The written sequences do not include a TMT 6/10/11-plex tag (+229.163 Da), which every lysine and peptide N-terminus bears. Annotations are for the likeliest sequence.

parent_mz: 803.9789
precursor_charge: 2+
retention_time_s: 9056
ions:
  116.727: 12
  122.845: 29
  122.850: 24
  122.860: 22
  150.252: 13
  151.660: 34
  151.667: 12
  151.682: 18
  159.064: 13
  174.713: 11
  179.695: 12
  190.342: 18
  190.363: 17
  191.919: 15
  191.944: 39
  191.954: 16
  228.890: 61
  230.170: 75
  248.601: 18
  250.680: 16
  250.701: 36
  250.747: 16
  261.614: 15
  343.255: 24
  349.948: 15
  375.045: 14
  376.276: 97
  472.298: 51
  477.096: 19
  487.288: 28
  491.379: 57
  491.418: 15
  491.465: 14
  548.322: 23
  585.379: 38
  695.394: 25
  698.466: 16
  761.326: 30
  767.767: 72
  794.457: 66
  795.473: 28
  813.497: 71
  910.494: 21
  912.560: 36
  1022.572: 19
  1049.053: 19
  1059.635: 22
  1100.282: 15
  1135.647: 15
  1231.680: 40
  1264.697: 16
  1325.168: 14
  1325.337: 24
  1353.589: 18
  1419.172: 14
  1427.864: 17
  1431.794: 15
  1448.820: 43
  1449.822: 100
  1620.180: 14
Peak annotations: 230.17 (intact tag) | 343.26 (b1) | 376.28 (y1) | 472.30 (b2) | 548.32 (y3) | 585.38 (b3) | 695.39 (y4) | 698.47 (b4) | 794.46 (y5) | 795.47 (prec-NH3^2) | 813.50 (b5) | 912.56 (b6) | 1022.57 (y7) | 1059.64 (b7) | 1135.65 (y8) | 1231.68 (b9) | 1264.70 (y9)
Candidates:
#1 LELLDVFGDK (0.99)
PTMs: only the fixed ones | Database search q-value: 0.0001 | Protein match: Pyruvate carboxylase (E6L36_08075, A0A508Z876) | Residues: 107-116 | Neutral mass: 1605.943 Da

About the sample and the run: Biological source: Lacticaseibacillus rhamnosus. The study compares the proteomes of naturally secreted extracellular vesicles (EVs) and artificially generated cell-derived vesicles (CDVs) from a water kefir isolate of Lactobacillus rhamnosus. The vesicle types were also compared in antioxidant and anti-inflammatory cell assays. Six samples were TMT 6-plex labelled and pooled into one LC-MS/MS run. Experimental condition: strain: BS-Pro-8 (KCTC 15876BP); material: bacterial vesicles (extracellular vesicles and cell-derived vesicles, pooled); method: TMT 6-plex, nano-LC C18, Orbitrap Exploris 480; tmt channels: extracellular vesicles and cell-derived vesicles. The proteins underwent trypsin digestion. Fragmented by HCD.